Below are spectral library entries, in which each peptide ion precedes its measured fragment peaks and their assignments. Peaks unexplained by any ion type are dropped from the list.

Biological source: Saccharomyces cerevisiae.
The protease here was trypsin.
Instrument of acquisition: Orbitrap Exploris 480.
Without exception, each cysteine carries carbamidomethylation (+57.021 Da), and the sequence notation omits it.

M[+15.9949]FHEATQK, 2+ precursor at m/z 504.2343
"101.072","19" = imm. Q | "110.072","23" = imm. H | "120.081","11" = imm. F | "129.102","100" = y1-H2O | "130.087","38" = y1-NH3 | "147.113","53" = y1 |
"258.145","12" = y2-NH3 | "267.115","48" = a2 | "275.170","11" = y2 | "357.181","55" = y6 2+ | "368.174","20" = b3-CH4SO | "376.220","10" = y3 |
"432.171","17" = b3 | "447.258","30" = y4 | "472.235","39" = precursor-CH4SO 2+ | "497.214","12" = b4-CH4SO | "561.212","14" = b4 | "568.253","14" = b5-CH4SO |
"576.302","32" = y5 | "632.251","20" = b5 | "695.346","10" = y6-H2O | "713.358","66" = y6 | "715.288","22" = b6-H2O | "733.296","12" = b6 |
"860.418","10" = y7
How sure: confident, 99%